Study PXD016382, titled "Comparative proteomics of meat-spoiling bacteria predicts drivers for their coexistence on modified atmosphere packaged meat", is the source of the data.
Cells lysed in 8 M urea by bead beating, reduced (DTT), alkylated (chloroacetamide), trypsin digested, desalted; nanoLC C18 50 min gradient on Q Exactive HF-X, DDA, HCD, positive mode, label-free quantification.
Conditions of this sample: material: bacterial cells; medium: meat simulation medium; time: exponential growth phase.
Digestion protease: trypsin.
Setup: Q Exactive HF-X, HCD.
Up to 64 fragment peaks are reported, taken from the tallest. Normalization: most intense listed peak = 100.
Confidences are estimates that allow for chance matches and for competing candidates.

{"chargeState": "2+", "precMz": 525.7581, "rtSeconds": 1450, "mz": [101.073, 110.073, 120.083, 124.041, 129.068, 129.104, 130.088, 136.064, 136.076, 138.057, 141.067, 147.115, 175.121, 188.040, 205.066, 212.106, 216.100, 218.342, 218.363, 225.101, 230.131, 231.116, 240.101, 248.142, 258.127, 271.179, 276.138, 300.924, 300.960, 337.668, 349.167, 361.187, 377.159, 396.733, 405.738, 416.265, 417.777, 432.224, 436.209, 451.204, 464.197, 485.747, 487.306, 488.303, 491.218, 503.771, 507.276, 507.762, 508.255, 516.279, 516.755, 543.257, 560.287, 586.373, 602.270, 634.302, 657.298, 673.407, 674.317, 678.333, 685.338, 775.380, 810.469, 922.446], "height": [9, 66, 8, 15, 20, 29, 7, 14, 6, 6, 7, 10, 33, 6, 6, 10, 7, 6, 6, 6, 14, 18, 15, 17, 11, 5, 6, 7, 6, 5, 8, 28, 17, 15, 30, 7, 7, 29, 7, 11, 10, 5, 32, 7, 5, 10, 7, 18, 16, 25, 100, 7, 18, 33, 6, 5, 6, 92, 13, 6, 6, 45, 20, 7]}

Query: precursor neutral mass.
That works out to 1049.502 Da: (m/z − 1.00728) × 2.

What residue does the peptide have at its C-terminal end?
R = arginine.

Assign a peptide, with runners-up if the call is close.
QFTNQAGER - 0.99

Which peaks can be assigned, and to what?
a1 (101.073), imm(F) (120.083), y1 (175.121), a2 (248.142), b2-H2O (258.127), b2 (276.138), y6++ (337.668), y3 (361.187), y4 (432.224), parent-H2O++ (516.755), y5-NH3 (543.257), y5 (560.287), b5-NH3 (602.270), y6-NH3 (657.298), y7 (775.380), y8 (922.446)